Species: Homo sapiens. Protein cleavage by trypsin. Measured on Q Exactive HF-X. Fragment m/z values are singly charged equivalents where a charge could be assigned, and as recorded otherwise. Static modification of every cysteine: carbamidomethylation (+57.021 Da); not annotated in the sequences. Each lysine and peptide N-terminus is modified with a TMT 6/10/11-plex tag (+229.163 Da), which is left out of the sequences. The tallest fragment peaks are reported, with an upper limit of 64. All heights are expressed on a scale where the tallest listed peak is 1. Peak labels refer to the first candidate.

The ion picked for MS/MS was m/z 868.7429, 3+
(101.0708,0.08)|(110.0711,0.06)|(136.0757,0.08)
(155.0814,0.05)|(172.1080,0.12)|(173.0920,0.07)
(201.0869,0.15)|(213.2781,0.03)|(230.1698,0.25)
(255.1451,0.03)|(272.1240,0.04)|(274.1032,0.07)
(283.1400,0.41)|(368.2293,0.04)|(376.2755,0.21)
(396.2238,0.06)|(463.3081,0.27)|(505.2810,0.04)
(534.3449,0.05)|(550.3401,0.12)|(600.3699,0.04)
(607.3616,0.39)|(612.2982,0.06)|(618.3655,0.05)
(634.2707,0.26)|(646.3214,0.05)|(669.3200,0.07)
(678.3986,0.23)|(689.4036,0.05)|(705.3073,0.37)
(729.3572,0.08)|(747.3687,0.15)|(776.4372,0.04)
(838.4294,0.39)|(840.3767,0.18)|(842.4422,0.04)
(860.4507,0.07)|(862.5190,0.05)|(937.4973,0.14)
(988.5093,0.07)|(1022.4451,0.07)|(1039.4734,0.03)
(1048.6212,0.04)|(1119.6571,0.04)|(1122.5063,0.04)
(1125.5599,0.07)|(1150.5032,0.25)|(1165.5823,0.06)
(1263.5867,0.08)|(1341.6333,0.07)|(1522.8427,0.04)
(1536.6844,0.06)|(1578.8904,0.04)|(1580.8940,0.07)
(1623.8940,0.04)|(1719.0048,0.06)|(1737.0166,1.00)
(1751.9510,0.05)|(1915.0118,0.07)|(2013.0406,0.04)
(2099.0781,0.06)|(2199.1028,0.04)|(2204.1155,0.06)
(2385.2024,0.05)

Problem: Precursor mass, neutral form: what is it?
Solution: The expression (m/z − 1.00728) × 3 evaluates to 2603.207 Da.

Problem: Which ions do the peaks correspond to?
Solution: 101.0708 is Imm-Q, 136.0757 is Imm-Y, 155.0814 is int. PG, 230.1698 is whole tag, 274.1032 is int. TDG, 283.1400 is int. PGQ, 376.2755 is y1+, 396.2238 is int. PGQI, 463.3081 is y2+, 550.3401 is y3+, 607.3616 is y4+, 612.2982 is int. PGQITD, 634.2707 is b3+, 678.3986 is y5+, 705.3073 is b4+, 838.4294 is y6+, 937.4973 is y7+, 1022.4451 is b7+, 1122.5063 is a8+, 1125.5599 is y9+, 1150.5032 is b8+, 1263.5867 is b9+, 1341.6333 is y11+, 1536.6844 is b12+

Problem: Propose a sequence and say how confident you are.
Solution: {"CEDAYPGQITDGMVCAGSSK": "99%"}

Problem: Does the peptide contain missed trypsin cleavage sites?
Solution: None present.

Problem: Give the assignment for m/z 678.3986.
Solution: Ion y5+ is the peak at m/z 678.3986: the last 5 residues (AGSSK), charge 1+.

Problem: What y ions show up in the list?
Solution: y1, y2, y3, y4, y5, y6, y7, y9 and y11.